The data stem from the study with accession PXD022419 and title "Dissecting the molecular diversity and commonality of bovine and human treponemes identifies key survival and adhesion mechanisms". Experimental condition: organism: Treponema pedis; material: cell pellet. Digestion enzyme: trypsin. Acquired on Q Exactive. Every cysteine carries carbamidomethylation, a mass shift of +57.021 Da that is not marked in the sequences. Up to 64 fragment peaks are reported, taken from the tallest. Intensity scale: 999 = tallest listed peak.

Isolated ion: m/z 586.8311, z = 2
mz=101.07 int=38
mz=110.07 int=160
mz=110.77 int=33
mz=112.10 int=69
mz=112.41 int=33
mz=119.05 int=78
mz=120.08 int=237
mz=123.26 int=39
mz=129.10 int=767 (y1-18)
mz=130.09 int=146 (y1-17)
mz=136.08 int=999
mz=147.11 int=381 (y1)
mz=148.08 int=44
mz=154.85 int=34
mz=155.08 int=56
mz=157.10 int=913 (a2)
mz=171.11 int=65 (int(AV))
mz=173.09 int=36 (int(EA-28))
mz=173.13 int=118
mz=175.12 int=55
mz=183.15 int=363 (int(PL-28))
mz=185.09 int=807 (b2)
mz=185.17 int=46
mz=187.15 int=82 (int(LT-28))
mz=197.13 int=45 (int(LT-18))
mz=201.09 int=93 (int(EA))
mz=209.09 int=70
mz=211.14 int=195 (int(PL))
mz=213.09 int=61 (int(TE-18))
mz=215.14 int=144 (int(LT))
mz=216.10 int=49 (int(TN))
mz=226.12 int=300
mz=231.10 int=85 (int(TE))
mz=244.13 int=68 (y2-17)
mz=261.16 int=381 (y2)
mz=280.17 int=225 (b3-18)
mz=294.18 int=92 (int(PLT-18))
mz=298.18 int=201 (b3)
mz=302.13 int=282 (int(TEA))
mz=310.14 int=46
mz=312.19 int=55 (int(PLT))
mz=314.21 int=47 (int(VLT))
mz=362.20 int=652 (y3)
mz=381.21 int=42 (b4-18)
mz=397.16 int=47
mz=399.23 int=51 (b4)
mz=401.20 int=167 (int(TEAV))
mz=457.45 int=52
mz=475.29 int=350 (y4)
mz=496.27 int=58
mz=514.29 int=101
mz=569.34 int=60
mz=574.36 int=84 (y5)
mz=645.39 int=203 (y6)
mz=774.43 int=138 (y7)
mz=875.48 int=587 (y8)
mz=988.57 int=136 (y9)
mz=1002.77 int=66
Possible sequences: {"SPLTEAVLTNK": "99%"}
Modifications: none; Formula: C51H89N13O18; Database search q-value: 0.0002; Protein match: Ankyrin repeat-containing protein (TPE_0240, S6A2J8); Residues: 685-695; Neutral mass: 1171.648 Da